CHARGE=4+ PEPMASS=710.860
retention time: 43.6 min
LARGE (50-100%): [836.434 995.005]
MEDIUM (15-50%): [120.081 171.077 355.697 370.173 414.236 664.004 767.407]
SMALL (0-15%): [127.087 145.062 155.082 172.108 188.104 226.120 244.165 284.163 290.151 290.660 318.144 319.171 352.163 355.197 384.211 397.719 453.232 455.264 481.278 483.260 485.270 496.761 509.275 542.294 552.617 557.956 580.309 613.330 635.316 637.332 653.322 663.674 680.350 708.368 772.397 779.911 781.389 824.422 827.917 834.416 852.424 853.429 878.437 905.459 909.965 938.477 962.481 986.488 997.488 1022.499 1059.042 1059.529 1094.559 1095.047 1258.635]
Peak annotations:
m/z 120.081: F immonium
m/z 127.087: internal PG-CO
m/z 145.062: b2
m/z 155.082: internal PG
m/z 171.077: internal P(+15.99)G
m/z 226.120: internal PQ
m/z 244.165: y2
m/z 284.163: y3-NH3
m/z 318.144: internal P(+15.99)GF
m/z 352.163: b5-H2O
m/z 355.197: internal AP(+15.99)GI
m/z 355.697: y8(2+)
m/z 370.173: b5
m/z 384.211: y9(2+)
m/z 414.236: y4
m/z 483.260: internal P(+15.99)GIAGA
m/z 485.270: y5
m/z 496.761: y11(2+)
m/z 509.275: internal PGAP(+15.99)GI
m/z 542.294: y6
m/z 557.956: y19(3+)
m/z 613.330: y7
m/z 635.316: b8-H2O
m/z 653.322: b8
m/z 663.674: y22(3+)
m/z 664.004: y22(3+) isotope
m/z 767.407: y9
m/z 779.911: y18(2+)
m/z 781.389: b10
m/z 824.422: y28(3+)
m/z 827.917: y19-NH3(2+)
m/z 834.416: b11-H2O
m/z 836.434: y19(2+)
m/z 852.424: b11
m/z 878.437: y10-NH3
m/z 909.965: y20(2+)
m/z 938.477: y21(2+)
m/z 986.488: y22-NH3(2+)
m/z 995.005: y22(2+)
m/z 1022.499: b13
m/z 1059.042: y24(2+)
m/z 1094.559: y25(2+)
Best hit: GSPGAP(+15.99)GIAGAP(+15.99)GFP(+15.99)GARGPAGPQGPAGAP(+15.99)GPK
How sure: 0.70

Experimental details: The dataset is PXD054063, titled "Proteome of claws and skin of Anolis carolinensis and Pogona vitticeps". Organisms in this study: Anolis carolinensis and Pogona vitticeps. Recorded for this sample: material: back skin. Proteolytic enzyme: trypsin. Instrument: Orbitrap Exploris 480; fragmentation: HCD.